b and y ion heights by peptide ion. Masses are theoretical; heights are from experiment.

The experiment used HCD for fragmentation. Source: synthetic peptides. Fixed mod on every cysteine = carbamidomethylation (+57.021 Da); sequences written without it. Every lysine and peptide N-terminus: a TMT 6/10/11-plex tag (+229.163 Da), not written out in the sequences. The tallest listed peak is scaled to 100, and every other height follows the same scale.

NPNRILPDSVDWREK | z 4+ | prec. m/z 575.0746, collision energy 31
mass 424.253; ab 38; assignment y4++ | mass 575.333; ab 100; assignment b8++ | mass 680.857; ab 1; assignment y9++ | mass 725.896; ab 17; assignment b11++

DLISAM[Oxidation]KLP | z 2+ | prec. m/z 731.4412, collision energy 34
mass 116.071; ab 7; assignment y1+ | mass 345.197; ab 86; assignment b1+ | mass 458.281; ab 83; assignment b2+ | mass 571.365; ab 90; assignment b3+ | mass 586.413; ab 19; assignment y3+ | mass 617.367; ab 56; assignment b7++ | mass 658.397; ab 34; assignment b4+ | mass 673.910; ab 100; assignment b8++
mass 729.434; ab 25; assignment b5+ | mass 733.448; ab 5; assignment y4+ | mass 804.485; ab 3; assignment y5+ | mass 876.470; ab 3; assignment b6+ | mass 891.517; ab 14; assignment y6+ | mass 1004.601; ab 7; assignment y7+ | mass 1117.685; ab 3; assignment y8+

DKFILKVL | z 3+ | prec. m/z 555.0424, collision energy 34
mass 231.170; ab 8; assignment y2+ | mass 345.197; ab 50; assignment b1+ | mass 351.731; ab 42; assignment b2++ | mass 425.265; ab 71; assignment b3++ | mass 481.807; ab 100; assignment b4++ | mass 538.349; ab 62; assignment b5++ | mass 588.428; ab 44; assignment y3+ | mass 659.965; ab 78; assignment y7++
mass 701.512; ab 64; assignment y4+ | mass 716.978; ab 8; assignment b6++ | mass 814.596; ab 14; assignment y5+ | mass 849.523; ab 6; assignment b3+ | mass 961.665; ab 14; assignment y6+ | mass 1075.692; ab 8; assignment b5+

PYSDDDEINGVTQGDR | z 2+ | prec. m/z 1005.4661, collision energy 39
mass 175.119; ab 100; assignment y1+ | mass 290.146; ab 4; assignment y2+ | mass 327.223; ab 5; assignment b1+ | mass 347.167; ab 15; assignment y3+ | mass 475.226; ab 17; assignment y4+ | mass 490.286; ab 35; assignment b2+ | mass 576.274; ab 18; assignment y5+ | mass 577.318; ab 13; assignment b3+
mass 675.342; ab 6; assignment y6+ | mass 692.345; ab 43; assignment b4+ | mass 732.363; ab 29; assignment y7+ | mass 807.372; ab 38; assignment b5+ | mass 846.406; ab 19; assignment y8+ | mass 922.399; ab 65; assignment b6+ | mass 959.490; ab 23; assignment y9+ | mass 1051.442; ab 54; assignment b7+
mass 1088.533; ab 54; assignment y10+ | mass 1164.526; ab 16; assignment b8+ | mass 1203.560; ab 33; assignment y11+ | mass 1278.569; ab 10; assignment b9+ | mass 1318.587; ab 24; assignment y12+ | mass 1335.590; ab 12; assignment b10+ | mass 1433.614; ab 4; assignment y13+ | mass 1434.659; ab 7; assignment b11+
mass 1520.646; ab 8; assignment y14+ | mass 1683.709; ab 3; assignment y15+

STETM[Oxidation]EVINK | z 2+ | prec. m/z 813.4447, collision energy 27
mass 317.202; ab 44; assignment b1+ | mass 376.276; ab 74; assignment y1+ | mass 418.250; ab 22; assignment b2+ | mass 490.319; ab 100; assignment y2+ | mass 547.292; ab 81; assignment b3+ | mass 603.403; ab 70; assignment y3+ | mass 648.340; ab 35; assignment b4+ | mass 702.471; ab 52; assignment y4+
mass 831.514; ab 24; assignment y5+ | mass 924.418; ab 31; assignment b6+ | mass 978.549; ab 16; assignment y6+ | mass 1023.487; ab 52; assignment b7+ | mass 1079.597; ab 31; assignment y7+ | mass 1136.571; ab 30; assignment b8+ | mass 1250.614; ab 25; assignment b9+ | mass 1309.687; ab 14; assignment y9+

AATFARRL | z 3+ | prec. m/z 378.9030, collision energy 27
mass 132.102; ab 2; assignment y1+ | mass 258.174; ab 100; assignment y4++ | mass 288.203; ab 4; assignment y2+ | mass 301.207; ab 3; assignment b1+ | mass 331.708; ab 2; assignment y5++ | mass 372.244; ab 12; assignment b2+ | mass 417.751; ab 2; assignment y7++ | mass 424.253; ab 7; assignment b6++
mass 473.292; ab 63; assignment b3+ | mass 502.304; ab 1; assignment b7++ | mass 515.341; ab 1; assignment y4+ | mass 620.361; ab 9; assignment b4+ | mass 691.398; ab 1; assignment b5+

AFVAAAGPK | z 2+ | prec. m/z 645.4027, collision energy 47
mass 301.207; ab 100; assignment b1+ | mass 376.276; ab 44; assignment y1+ | mass 448.276; ab 94; assignment b2+ | mass 473.328; ab 34; assignment y2+ | mass 530.350; ab 37; assignment y3+ | mass 547.344; ab 51; assignment b3+ | mass 601.387; ab 20; assignment y4+ | mass 618.381; ab 53; assignment b4+
mass 672.424; ab 11; assignment y5+ | mass 689.418; ab 27; assignment b5+ | mass 743.461; ab 8; assignment y6+ | mass 760.456; ab 7; assignment b6+ | mass 817.477; ab 4; assignment b7+ | mass 842.530; ab 2; assignment y7+

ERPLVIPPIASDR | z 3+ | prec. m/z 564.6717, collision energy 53
mass 175.119; ab 100; assignment y1+ | mass 258.161; ab 15; assignment b2++ | mass 290.146; ab 9; assignment y2+ | mass 306.687; ab 14; assignment b3++ | mass 329.680; ab 2; assignment y6++ | mass 359.213; ab 30; assignment b1+ | mass 363.229; ab 33; assignment b4++ | mass 377.178; ab 8; assignment y3+
mass 412.763; ab 38; assignment b5++ | mass 448.215; ab 32; assignment y4+ | mass 469.305; ab 40; assignment b6++ | mass 515.314; ab 17; assignment b2+ | mass 517.832; ab 10; assignment b7++ | mass 561.299; ab 19; assignment y5+ | mass 612.367; ab 7; assignment b3+ | mass 658.352; ab 44; assignment y6+
mass 667.401; ab 5; assignment y12++ | mass 725.451; ab 19; assignment b4+ | mass 755.405; ab 20; assignment y7+ | mass 824.519; ab 15; assignment b5+ | mass 868.489; ab 3; assignment y8+ | mass 937.603; ab 2; assignment b6+

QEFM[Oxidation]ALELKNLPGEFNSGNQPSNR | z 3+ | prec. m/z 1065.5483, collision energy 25
mass 473.247; ab 18; assignment y4+ | mass 487.271; ab 9; assignment b2+ | mass 702.319; ab 9; assignment y13++ | mass 782.944; ab 18; assignment b9++ | mass 839.966; ab 18; assignment b10++ | mass 896.508; ab 100; assignment b11++ | mass 1051.053; ab 9; assignment y17++ | mass 1094.539; ab 9; assignment b7+
mass 1120.513; ab 9; assignment y10+ | mass 1361.699; ab 18; assignment b20++ | mass 1403.630; ab 45; assignment y13+